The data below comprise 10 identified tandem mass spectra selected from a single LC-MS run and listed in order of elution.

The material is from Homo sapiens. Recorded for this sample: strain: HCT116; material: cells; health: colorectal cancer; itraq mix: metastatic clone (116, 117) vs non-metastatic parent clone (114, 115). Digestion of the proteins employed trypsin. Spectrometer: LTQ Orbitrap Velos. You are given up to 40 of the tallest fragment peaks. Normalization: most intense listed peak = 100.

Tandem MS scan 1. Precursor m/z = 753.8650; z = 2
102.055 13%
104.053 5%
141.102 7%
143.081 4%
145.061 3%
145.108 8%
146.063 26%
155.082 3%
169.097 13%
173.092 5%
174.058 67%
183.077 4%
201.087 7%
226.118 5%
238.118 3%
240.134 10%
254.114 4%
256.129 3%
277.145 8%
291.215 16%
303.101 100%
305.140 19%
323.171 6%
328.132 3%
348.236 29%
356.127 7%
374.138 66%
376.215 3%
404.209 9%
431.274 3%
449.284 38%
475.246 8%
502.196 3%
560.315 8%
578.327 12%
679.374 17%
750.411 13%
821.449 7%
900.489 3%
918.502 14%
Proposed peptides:
1. (+42.01)-MEAAGSPAATETGK(+144.10) [0.99]
Mass error: +0.1 ppm
Matched intensity: 89%
Cleavages seen: 12 of 13
Taxon: Homo sapiens
Fragment annotation: 291.215 y1, 348.236 y2, 449.284 y3, 578.327 y4, 679.374 y5, 750.411 y6, 821.449 y7, 918.502 y8, 174.058 b1, 303.101 b2, 374.138 b3, 502.196 b5, 431.274 y3-H2O, 560.315 y4-H2O, 900.489 y8-H2O, 356.127 b3-H2O, 146.063 a1, 141.102 int. PA-CO, 143.081 int. AA, 145.061 int. GS, 155.082 int. AT-H2O, 169.097 int. PA, 173.092 int. AT, 183.077 int. EA-H2O, 201.087 int. EA, 238.118 int. SPA-H2O, 240.134 int. PAA, 256.129 int. SPA, 102.055 imm E, 104.053 imm M, 145.108 tag ion

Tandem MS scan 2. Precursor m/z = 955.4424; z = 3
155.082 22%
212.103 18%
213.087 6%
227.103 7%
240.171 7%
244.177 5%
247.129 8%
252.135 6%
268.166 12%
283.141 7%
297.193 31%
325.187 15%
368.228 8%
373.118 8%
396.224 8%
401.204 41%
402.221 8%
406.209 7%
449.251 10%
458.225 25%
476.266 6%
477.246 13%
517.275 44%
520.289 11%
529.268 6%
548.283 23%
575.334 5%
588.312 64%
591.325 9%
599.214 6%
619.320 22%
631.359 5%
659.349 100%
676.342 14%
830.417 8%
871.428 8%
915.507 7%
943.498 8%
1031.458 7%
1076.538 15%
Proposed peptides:
1. (+144.10)-VSADAAPDC(+57.02)PETSNQTPPGPGAAAGPGID [0.90]
Mass error: +0.1 ppm
Matched intensity: 69%
Cleavages seen: 10 of 28
Taxon: Homo sapiens
Fragment annotation: 247.129 y2, 401.204 y4, 458.225 y5, 1076.538 y13, 244.177 b1, 517.275 b4, 588.312 b5, 659.349 b6, 871.428 b8, 1031.458 b9, 155.082 int. PG, 212.103 int. GPG, 213.087 int. PD, 227.103 int. PE, 252.135 int. PPG, 268.166 int. PGI, 283.141 int. GPGA, 325.187 int. GPGI, 373.118 int. PDC(+57.02), 406.209 int. PPGPG, 477.246 int. PPGPGA, 599.214 int. PDC(+57.02)PE

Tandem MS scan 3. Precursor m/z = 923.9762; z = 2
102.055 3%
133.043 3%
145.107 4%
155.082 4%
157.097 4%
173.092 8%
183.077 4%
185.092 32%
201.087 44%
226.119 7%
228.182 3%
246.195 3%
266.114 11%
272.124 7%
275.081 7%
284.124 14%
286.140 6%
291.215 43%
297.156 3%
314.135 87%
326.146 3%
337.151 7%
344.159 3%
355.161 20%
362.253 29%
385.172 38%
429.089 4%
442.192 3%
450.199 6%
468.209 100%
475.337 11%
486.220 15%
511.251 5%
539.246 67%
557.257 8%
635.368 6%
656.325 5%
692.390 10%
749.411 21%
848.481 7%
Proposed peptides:
1. (+42.01)-AAEATAVAGSGAVGGC(+57.02)LAK(+144.10) [0.99]
Mass error: +0.1 ppm
Matched intensity: 86%
Cleavages seen: 13 of 18
Taxon: Homo sapiens
Fragment annotation: 291.215 y1, 362.253 y2, 475.337 y3, 635.368 y4, 692.390 y5, 749.411 y6, 848.481 y7, 185.092 b2, 314.135 b3, 385.172 b4, 486.220 b5, 557.257 b6, 656.325 b7, 468.209 b5-H2O, 539.246 b6-H2O, 157.097 a2, 286.140 a3, 155.082 int. AT-H2O, 173.092 int. AT, 183.077 int. AE-H2O, 201.087 int. AE, 272.124 int. AEA, 275.081 int. GGC(+57.02), 102.055 imm E, 133.043 imm C(cam)

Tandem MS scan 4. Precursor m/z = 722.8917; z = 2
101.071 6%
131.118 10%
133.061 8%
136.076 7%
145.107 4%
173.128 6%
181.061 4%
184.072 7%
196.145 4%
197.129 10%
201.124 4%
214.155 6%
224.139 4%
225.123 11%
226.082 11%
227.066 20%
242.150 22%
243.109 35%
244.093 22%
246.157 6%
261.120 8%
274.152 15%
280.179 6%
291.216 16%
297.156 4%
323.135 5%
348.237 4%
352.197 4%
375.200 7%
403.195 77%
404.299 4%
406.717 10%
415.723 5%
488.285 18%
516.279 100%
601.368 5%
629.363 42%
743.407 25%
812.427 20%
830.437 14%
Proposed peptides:
1. (+144.10)-EEIINSLQLQN [0.99]
Mass error: -0.2 ppm
Matched intensity: 75%
Cleavages seen: 8 of 10
Taxon: Homo sapiens
Fragment annotation: 133.061 y1, 261.120 y2, 274.152 b1, 403.195 b2, 516.279 b3, 629.363 b4, 743.407 b5, 830.437 b6, 243.109 y2-H2O, 244.093 y2-NH3, 812.427 b6-H2O, 246.157 a1, 375.200 a2, 488.285 a3, 601.368 a4, 173.128 int. SL-CO, 201.124 int. SL, 214.155 int. LQ-CO, 242.150 int. LQ, 101.071 imm Q

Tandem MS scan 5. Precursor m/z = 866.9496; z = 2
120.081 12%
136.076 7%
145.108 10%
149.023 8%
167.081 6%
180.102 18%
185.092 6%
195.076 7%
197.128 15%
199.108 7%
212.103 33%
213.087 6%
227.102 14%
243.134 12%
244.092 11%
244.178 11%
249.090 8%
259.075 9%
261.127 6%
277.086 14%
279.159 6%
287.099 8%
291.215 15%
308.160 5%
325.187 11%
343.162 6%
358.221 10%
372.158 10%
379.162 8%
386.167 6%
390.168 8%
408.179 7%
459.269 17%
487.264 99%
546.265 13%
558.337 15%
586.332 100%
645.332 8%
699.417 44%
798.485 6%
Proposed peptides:
1. (+144.10)-VNEVIVGNDQLM(+15.99)EI [0.99]
Mass error: +0.7 ppm
Matched intensity: 64%
Cleavages seen: 7 of 13
Taxon: Homo sapiens
Fragment annotation: 408.179 y3, 244.178 b1, 358.221 b2, 487.264 b3, 586.332 b4, 699.417 b5, 798.485 b6, 243.134 y2-H2O, 390.168 y3-H2O, 459.269 a3, 558.337 a4, 244.092 int. NE, 249.090 int. M(+15.99)E-CO, 259.075 int. M(+15.99)E-H2O, 261.127 int. LM(+15.99), 277.086 int. M(+15.99)E, 287.099 int. GND, 343.162 int. NEV, 386.167 int. VGND

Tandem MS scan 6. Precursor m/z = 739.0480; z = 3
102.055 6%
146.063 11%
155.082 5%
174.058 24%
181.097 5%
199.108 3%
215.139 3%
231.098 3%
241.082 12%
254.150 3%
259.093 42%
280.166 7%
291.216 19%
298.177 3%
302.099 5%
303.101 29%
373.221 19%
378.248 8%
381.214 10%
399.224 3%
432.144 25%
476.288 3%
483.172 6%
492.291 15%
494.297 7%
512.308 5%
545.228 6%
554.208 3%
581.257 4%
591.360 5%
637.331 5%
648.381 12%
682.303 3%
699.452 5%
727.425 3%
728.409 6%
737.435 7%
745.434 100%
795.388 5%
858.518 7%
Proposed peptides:
1. (+42.01)-MEELDGEPTVTLIPGVNSK(+144.10) [0.99]
Mass error: +0.5 ppm
Matched intensity: 87%
Cleavages seen: 11 of 18
Taxon: Homo sapiens
Fragment annotation: 291.216 y1, 378.248 y2, 492.291 y3, 591.360 y4, 648.381 y5, 745.434 y6, 373.221 y6++, 858.518 y7, 174.058 b1, 303.101 b2, 432.144 b3, 545.228 b4, 727.425 y6-H2O, 728.409 y6-NH3, 146.063 a1, 155.082 int. PG, 181.097 int. PT-H2O, 199.108 int. PT, 215.139 int. TL, 231.098 int. EE-CO, 241.082 int. EE-H2O, 254.150 int. PGV, 259.093 int. EE, 280.166 int. PTV-H2O, 298.177 int. PTV, 302.099 int. DGE, 399.224 int. PTVT, 512.308 int. PTVTL, 102.055 imm E

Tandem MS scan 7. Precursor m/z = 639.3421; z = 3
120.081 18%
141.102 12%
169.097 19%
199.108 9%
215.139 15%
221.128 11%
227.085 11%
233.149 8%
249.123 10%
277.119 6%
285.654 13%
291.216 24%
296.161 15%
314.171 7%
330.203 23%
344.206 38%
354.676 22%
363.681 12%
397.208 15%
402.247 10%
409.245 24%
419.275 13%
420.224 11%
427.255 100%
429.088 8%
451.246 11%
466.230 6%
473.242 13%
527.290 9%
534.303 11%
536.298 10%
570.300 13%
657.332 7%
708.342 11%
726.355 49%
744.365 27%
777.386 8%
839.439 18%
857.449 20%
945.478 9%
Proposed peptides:
1. (+144.10)-GAAPESSLITFEAAPPTL [0.90]
Mass error: -0.8 ppm
Matched intensity: 65%
Cleavages seen: 8 of 17
Taxon: Homo sapiens
Fragment annotation: 233.149 y2, 330.203 y3, 427.255 y4, 344.206 b3, 570.300 b5, 657.332 b6, 744.365 b7, 857.449 b8, 215.139 y2-H2O, 409.245 y4-H2O, 726.355 b7-H2O, 839.439 b8-H2O, 141.102 int. AP-CO, 169.097 int. AP, 199.108 int. PT, 221.128 int. TF-CO, 249.123 int. TF, 277.119 int. FE, 296.161 int. PPT, 120.081 imm F

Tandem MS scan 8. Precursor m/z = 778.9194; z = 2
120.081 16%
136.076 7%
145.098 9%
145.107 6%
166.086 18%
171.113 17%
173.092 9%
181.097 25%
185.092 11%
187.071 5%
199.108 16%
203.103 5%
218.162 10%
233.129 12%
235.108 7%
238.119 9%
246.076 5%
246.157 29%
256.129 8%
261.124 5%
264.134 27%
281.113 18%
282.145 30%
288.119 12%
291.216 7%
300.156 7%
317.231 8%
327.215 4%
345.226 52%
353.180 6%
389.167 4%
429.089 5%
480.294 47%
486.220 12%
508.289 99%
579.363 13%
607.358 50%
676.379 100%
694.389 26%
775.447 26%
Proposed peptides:
1. (+144.10)-TVYVSVLPTTADF [0.99]
Mass error: -0.8 ppm
Matched intensity: 88%
Cleavages seen: 7 of 12
Taxon: Homo sapiens
Fragment annotation: 166.086 y1, 281.113 y2, 246.157 b1, 345.226 b2, 508.289 b3, 607.358 b4, 694.389 b5, 327.215 b2-H2O, 676.379 b5-H2O, 775.447 b6-H2O, 218.162 a1, 317.231 a2, 480.294 a3, 579.363 a4, 145.098 int. TA-CO, 171.113 int. PT-CO, 173.092 int. TA, 181.097 int. PT-H2O, 185.092 int. TT-H2O, 187.071 int. AD, 199.108 int. PT, 203.103 int. TT, 282.145 int. PTT-H2O, 288.119 int. TAD, 300.156 int. PTT, 389.167 int. TTAD, 486.220 int. PTTAD, 120.081 imm F, 136.076 imm Y

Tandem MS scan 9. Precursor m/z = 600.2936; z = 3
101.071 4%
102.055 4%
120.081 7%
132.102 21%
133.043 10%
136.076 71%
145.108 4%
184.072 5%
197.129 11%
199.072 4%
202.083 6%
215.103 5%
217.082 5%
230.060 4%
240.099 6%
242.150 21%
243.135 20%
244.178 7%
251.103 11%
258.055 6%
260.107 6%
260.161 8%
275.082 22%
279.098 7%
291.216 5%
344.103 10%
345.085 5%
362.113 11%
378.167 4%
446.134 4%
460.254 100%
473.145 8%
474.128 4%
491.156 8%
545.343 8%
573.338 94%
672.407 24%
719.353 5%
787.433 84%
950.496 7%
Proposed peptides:
1. (+144.10)-VTDLVDYVC(+57.02)NSEQL [0.99]
Mass error: +0.7 ppm
Matched intensity: 89%
Cleavages seen: 8 of 13
Taxon: Homo sapiens
Fragment annotation: 132.102 y1, 260.161 y2, 244.178 b1, 460.254 b3, 573.338 b4, 672.407 b5, 787.433 b6, 950.496 b7, 242.150 y2-H2O, 243.135 y2-NH3, 545.343 a4, 184.072 int. NS-H2O, 199.072 int. TD-H2O, 202.083 int. NS, 215.103 int. VD, 217.082 int. TD, 251.103 int. DY-CO, 260.107 int. VC(+57.02), 275.082 int. C(+57.02)N, 279.098 int. DY, 344.103 int. C(+57.02)NS-H2O, 362.113 int. C(+57.02)NS, 378.167 int. VDY, 491.156 int. C(+57.02)NSE, 101.071 imm Q, 102.055 imm E, 133.043 imm C(cam), 136.076 imm Y

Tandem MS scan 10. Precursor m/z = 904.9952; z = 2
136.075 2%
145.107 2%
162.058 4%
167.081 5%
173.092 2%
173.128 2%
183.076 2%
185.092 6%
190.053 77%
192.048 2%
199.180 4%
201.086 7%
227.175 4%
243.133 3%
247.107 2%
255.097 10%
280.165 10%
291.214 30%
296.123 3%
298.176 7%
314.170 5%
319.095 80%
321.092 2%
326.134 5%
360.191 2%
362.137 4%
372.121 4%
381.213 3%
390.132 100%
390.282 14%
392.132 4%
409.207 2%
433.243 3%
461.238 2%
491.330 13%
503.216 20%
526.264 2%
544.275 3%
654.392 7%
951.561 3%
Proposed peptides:
1. (+42.01)-M(+15.99)EALILEPSLYTVK(+144.10) [0.99]
Mass error: -0.3 ppm
Matched intensity: 94%
Cleavages seen: 9 of 13
Taxon: Homo sapiens
Fragment annotation: 291.214 y1, 390.282 y2, 491.330 y3, 654.392 y4, 951.561 y7, 190.053 b1, 319.095 b2, 390.132 b3, 503.216 b4, 255.097 b2-CH4SO, 326.134 b3-CH4SO, 372.121 b3-H2O, 162.058 a1, 362.137 a3, 167.081 int. PS-H2O, 173.092 int. EA-CO, 183.076 int. EA-H2O, 185.092 int. PS, 199.180 int. LI-CO, 201.086 int. EA, 227.175 int. LI, 243.133 int. LE, 280.165 int. PSL-H2O, 298.176 int. PSL, 314.170 int. EAL, 461.238 int. PSLY, 136.075 imm Y, 145.107 tag ion